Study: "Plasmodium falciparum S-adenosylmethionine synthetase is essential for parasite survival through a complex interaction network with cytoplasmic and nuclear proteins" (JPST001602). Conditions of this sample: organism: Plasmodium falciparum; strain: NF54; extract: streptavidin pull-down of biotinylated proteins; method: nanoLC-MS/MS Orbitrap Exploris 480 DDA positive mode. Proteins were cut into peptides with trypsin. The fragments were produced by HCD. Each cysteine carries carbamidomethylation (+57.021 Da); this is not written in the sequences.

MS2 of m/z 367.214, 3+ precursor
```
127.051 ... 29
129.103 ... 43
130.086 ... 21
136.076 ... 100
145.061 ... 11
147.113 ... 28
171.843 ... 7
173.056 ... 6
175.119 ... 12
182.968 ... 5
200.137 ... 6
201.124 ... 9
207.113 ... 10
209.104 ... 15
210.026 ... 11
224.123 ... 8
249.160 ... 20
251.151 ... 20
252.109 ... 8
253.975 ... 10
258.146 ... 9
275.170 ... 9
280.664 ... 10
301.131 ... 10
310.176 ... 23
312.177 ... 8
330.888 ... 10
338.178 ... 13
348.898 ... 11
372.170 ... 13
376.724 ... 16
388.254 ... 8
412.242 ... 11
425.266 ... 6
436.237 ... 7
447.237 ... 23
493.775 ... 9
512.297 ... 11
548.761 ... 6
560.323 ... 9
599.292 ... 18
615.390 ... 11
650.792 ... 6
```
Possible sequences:
1) LYAHNIIQK - 0.99
Modified residues: none
Calculated monoisotopic mass: 1098.6186 Da
Share of listed intensity explained: 51%
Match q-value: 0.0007
Precursor neutral mass: 1098.620 Da
Residues the ladder does not order: none
Fragment ions: y1-H2O at 129.103, y1-NH3 at 130.086, immonium Y at 136.076, y1 at 147.113, internal-AH at 209.104, a2 at 249.160, internal-HN at 252.109, y2-NH3 at 258.146, y2 at 275.170, y6++ at 376.724, y3 at 388.254, y7++ at 412.242, y8++ at 493.775, b5 at 599.292, y5 at 615.390